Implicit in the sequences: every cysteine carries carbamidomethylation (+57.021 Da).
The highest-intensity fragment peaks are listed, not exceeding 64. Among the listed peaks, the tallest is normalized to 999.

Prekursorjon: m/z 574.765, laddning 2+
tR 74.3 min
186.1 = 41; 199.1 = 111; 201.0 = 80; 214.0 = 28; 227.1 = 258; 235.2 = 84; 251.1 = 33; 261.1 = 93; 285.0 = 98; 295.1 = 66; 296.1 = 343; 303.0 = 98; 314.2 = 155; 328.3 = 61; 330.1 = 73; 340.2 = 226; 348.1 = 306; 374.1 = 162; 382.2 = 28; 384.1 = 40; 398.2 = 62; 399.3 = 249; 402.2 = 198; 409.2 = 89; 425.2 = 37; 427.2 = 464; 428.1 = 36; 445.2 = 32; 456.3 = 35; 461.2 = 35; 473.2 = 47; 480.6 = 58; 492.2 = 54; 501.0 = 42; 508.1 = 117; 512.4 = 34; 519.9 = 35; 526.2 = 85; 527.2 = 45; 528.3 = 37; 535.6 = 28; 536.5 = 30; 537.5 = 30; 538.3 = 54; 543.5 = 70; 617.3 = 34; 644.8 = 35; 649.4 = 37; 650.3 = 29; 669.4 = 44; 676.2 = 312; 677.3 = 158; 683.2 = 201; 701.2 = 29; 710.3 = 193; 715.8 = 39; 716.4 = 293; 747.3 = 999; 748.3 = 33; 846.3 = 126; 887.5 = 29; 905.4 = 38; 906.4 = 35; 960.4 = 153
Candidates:
  STNVADYLHE (prob. 0.99)
PTMs: none
Calculated monoisotopic mass: 1147.5146 Da
Cleavages seen: 5 of 9
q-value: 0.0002
Taxon: Schizosaccharomyces pombe
Order not shown by the fragments: S1-T2, D6-Y7, L8-E10
Peaks accounted for:
y2 or b3-H2O: 285.0
b3: 303.0
a4 or y6++: 374.1
b4-H2O: 384.1
y3: 398.2
b4: 402.2
a5: 445.2
b5: 473.2
y5: 676.2
y5 isotope: 677.3
y6: 747.3
y6 isotope: 748.3
y7: 846.3
y8: 960.4

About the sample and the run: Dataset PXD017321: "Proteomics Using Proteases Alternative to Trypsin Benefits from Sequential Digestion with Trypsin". Sample: Schizosaccharomyces pombe OY26. The spectra come from LTQ Orbitrap Elite, and fragmentation was by CID. MS2 resolution: low (0.5 m/z tolerance).